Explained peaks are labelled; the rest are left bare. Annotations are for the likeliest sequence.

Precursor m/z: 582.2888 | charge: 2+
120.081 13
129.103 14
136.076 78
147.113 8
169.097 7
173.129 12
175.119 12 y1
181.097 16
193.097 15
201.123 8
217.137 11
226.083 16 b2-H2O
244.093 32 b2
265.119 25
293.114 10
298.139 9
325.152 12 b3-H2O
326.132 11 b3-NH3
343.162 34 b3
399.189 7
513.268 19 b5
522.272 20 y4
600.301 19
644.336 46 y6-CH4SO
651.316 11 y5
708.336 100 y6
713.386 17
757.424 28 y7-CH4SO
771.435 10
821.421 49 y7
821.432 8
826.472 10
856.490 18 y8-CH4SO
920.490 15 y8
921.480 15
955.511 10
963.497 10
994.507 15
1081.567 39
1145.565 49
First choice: QDVLGELM[Oxidation]SR (prob. 99%)
Modified residues: oxidation on M8; Formula: C47H82N14O18S; Monoisotopic mass: 1162.5652 Da; Intensity explained: 49%; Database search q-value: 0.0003

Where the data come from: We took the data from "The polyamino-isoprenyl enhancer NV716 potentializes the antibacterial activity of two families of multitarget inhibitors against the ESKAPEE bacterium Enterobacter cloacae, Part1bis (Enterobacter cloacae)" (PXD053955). organism=Enterobacter cloacae. Experimental condition: strain: ATCC 23355; material: cell lysate; extract: streptavidin enrichment of click-labelled proteins. Peptides were produced with trypsin as the protease. MS used: Q Exactive Plus. Charge deconvolution was applied to those fragments whose charge was readable.